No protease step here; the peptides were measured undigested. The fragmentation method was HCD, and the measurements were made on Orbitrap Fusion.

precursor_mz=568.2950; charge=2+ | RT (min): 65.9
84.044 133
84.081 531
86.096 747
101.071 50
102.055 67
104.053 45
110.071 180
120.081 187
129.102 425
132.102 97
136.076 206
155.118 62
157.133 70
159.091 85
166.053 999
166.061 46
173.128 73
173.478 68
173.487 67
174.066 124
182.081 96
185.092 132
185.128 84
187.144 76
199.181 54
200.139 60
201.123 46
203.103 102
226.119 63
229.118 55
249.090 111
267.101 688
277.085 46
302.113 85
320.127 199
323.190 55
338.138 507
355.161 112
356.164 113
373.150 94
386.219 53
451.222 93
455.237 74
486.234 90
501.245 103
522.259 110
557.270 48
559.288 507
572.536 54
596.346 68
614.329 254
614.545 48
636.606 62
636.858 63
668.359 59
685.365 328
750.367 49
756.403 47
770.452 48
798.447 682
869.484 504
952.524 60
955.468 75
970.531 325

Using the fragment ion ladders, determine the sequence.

Converting the precursor at m/z 568.2950 (2+) to neutral mass gives 1134.575 Da.

y ladder from the C-terminus, baseline water + proton = 19.018:
y1 166.053: +147.035 = M(+15.99)
y2 267.101: +101.048 = T
y3 338.138: +71.037 = A
y4 451.222: +113.084 = L/I
y5 522.259: +71.037 = A
y7 750.367: +228.108 = tentatively D + L/I, or E + V, or M + P, order unknown
From the last y ion to the whole peptide (MH+): 385.22 = a gap, not read here

With a proton (1.007) as the starting point, the b ladder from the N-terminus reads:
b2 200.139: +199.132 = tentatively A + K, order unknown
b3 386.219: +186.080 = W
b4 501.245: +115.026 = D
b5 614.329: +113.084 = L/I
b6 685.365: +71.036 = A
b7 798.447: +113.082 = L/I
b8 869.484: +71.037 = A
b9 970.531: +101.047 = T
Spacing between the final b ion and MH+ minus water: 147.04 = M(+15.99)

Together the steps give <199.132>WDLALATM[Oxidation], with each open stretch written as its mass. Leu and Ile weigh the same, so both are written L.

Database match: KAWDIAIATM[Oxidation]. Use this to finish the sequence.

KA weighs 199.132, for the gap of 199.132.
Peptide mass: 1134.574 Da (calculated).

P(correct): 0.99
Peaks accounted for: 84.08 (immonium K-17) | 86.10 (immonium L/I) | 102.06 (y1-64) | 104.05 (immonium M) | 157.13 (internal IA-28) | 159.09 (immonium W) | 166.05 (y1) | 185.13 (internal IA) | 200.14 (b2) | 201.12 (internal DI-28) | 203.10 (y2-64) | 229.12 (internal DI) | 249.09 (y2-18) | 267.10 (y2) | 302.11 (internal WD) | 320.13 (y3-18) | 338.14 (y3) | 373.15 (internal AWD) | 386.22 (b3) | 451.22 (y4) | 486.23 (internal AWDI) | 501.25 (b4) | 522.26 (y5) | 559.29 (precursor-18^2) | 614.33 (b5) | 685.37 (b6) | 750.37 (y7) | 770.45 (a7) | 798.45 (b7) | 869.48 (b8) | 952.52 (b9-18) | 970.53 (b9)